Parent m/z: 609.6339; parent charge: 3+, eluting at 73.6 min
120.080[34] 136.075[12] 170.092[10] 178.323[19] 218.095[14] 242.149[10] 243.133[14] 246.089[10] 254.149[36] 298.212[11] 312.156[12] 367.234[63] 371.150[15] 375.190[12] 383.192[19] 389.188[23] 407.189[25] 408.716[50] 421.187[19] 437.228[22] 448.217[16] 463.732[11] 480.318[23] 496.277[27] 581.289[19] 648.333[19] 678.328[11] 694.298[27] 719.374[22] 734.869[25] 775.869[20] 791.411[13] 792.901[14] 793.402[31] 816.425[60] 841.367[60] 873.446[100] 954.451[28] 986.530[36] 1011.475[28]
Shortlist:
1. GRFEM(+15.99)GFLGPASLWDK (90%)
PTMs: oxidation on M5
Calculated mass: 1825.8821 Da
Bonds covered: 7 of 15
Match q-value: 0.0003
Protein: rRNA adenine N(6)-methyltransferase (FGENESH: predicted gene_16.130, A0A0K3CQG8)
Protein positions: 228-243
Species: Rhodotorula toruloides
Precursor neutral mass: 1825.880 Da
Annotated peaks: {"873.446": "y8", "816.425": "y7", "841.367": "b7", "408.716": "y7^2+", "986.530": "y9", "120.080": "imm F", "954.451": "b8", "1011.475": "b9", "694.298": "b6", "719.374": "y6", "437.228": "y8^2+", "421.187": "b7^2+", "648.333": "y5", "448.217": "y3"}

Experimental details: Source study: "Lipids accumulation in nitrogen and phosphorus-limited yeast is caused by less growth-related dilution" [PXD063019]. Organisms in this study: Yarrowia lipolytica and Rhodotorula toruloides. Sample conditions: strain: IFO0880; material: cells; method: label-free data-dependent acquisition, Orbitrap Fusion Lumos. Cleaved with trypsin. Precursor fragmentation: HCD.